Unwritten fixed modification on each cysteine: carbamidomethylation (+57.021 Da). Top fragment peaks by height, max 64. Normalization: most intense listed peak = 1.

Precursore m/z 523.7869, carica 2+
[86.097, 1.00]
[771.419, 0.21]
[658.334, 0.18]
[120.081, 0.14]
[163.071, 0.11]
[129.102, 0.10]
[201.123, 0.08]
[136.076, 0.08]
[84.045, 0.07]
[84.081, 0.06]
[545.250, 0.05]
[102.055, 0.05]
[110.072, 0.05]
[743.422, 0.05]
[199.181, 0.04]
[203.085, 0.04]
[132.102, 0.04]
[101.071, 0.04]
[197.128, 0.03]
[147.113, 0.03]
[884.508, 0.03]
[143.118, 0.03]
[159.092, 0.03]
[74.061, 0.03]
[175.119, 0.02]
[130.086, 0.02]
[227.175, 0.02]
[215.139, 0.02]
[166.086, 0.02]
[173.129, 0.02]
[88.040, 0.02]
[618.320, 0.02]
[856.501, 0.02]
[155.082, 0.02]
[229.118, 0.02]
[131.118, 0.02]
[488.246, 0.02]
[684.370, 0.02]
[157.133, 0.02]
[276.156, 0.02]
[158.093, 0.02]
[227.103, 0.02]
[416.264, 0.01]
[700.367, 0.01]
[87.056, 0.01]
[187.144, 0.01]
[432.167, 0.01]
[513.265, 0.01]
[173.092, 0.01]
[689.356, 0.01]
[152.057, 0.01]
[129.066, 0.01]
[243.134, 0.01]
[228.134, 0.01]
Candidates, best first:
- RCDIIIISG (prob. 95%)
Molecular formula: C44H79N13O14S | Calculated mass: 1045.5590 Da | Explained intensity: 61% | Backbone bonds with an ion: 5 of 8 | Measured neutral mass: 1045.559 Da | Stretches of unproven order: R1-D3, S8-G9
Peak annotations:
- 86.097: imm(L/I)
- 88.040: imm(D)
- 163.071: y2
- 173.129: int(IS-CO)
- 199.181: int(II-CO)
- 201.123: int(IS)
- 227.175: int(II)
- 229.118: int(DI)
- 276.156: y3
- 432.167: b3
- 545.250: b4
- 658.334: b5
- 743.422: a6
- 771.419: b6
- 884.508: b7

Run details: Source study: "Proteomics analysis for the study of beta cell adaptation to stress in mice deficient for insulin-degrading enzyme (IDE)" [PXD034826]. Source organism: Mus musculus. Islets (~100 per mouse) lysed in RIPA, ethanol-precipitated, reduced/alkylated (TCEP/CAA), trypsin digested; nanoLC on 50 cm C18 column, 180 min gradient, Q Exactive Plus, top-10 data-dependent HCD, triplicate injections. Sample details: strain: NOD; material: pancreatic islets. The proteins were cleaved with trypsin. Peaks come from MaxQuant's processed lists, in which most multiply charged fragments are given as 1+.